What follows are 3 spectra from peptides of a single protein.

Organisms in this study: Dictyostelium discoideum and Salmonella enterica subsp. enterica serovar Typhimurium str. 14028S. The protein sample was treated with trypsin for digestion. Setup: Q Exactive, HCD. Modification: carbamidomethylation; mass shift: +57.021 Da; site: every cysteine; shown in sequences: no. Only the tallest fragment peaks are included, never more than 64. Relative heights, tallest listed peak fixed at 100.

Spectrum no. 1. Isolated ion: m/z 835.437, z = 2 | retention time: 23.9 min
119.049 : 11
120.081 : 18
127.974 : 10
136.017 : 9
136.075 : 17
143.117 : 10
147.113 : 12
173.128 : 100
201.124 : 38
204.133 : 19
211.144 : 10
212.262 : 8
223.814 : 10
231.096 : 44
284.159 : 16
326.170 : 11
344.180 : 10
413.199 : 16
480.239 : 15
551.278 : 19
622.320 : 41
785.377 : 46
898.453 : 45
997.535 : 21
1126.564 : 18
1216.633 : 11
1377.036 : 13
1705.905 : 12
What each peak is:
120.081: Imm-F
136.075: Imm-Y
147.113: y1
173.128: a2
201.124: b2
204.133: y2
231.096: int(TE)
284.159: b3-18
326.170: int(ITE-18)
344.180: int(ITE)
413.199: b4-18
480.239: y4
551.278: y5
622.320: y6
785.377: y7
898.453: y8
997.535: y9
1126.564: y10
Peptide matches:
1) SITELEVLYAAFQ[Deamidated]GK: confident

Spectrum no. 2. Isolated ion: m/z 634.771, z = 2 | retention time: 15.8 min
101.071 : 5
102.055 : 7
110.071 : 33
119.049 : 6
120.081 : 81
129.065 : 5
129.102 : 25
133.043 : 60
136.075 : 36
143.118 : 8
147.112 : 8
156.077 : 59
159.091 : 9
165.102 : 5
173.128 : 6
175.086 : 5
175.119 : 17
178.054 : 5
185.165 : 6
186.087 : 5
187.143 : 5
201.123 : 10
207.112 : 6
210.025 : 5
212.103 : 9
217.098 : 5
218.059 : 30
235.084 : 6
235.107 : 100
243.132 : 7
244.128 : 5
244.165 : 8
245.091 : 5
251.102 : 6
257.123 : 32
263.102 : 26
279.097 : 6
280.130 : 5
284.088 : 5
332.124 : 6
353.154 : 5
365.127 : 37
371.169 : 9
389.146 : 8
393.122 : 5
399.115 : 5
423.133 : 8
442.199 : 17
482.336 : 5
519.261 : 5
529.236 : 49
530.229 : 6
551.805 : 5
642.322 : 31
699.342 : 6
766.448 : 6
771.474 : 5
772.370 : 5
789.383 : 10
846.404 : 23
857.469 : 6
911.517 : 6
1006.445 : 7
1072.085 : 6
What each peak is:
110.071: Imm-H
120.081: Imm-F
133.043: Imm-C(cam)
156.077: y1
173.128: int(IS-28)
186.087: int(AN)
201.123: int(IS)
218.059: int(CG)
235.107: a2
245.091: b2-18
257.123: y2
263.102: b2
353.154: y3-18
365.127: int(FCG)
371.169: y3
423.133: b3
442.199: y4
529.236: y5
642.322: y6
772.370: y7-17
789.383: y7
846.404: y8
1006.445: y9
Peptide matches:
1) DFCGFISANTH: confident

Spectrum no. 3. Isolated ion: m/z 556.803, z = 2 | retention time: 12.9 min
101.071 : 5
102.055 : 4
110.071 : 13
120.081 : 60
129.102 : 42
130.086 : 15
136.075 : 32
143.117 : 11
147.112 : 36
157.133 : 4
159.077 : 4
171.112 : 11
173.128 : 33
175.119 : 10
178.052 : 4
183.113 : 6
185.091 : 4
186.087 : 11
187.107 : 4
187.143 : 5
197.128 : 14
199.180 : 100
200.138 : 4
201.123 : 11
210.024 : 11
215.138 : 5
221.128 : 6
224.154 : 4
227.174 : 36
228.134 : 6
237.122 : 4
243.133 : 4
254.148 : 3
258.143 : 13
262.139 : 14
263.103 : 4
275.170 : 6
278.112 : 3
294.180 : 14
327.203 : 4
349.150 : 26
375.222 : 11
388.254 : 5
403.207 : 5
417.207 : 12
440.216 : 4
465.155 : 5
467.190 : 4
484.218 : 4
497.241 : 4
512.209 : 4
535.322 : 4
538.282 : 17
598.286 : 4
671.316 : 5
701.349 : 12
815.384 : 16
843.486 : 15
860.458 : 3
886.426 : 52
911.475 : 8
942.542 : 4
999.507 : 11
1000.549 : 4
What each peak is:
129.102: y1-18
130.086: y1-17
136.075: Imm-Y
147.112: y1
186.087: int(AN)
199.180: a2
227.174: b2
262.139: y2
278.112: int(NY)
349.150: int(ANY)
375.222: y3
440.216: int(YYL)
512.209: int(ANYY)
538.282: y4
701.349: y5
815.384: y6
886.426: y7
999.507: y8
Peptide matches:
1) LLANYYLN[Deamidated]K: confident

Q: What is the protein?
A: WD40 repeat-containing protein (DDB_G0293070, Q54CB5, Dictyostelium discoideum).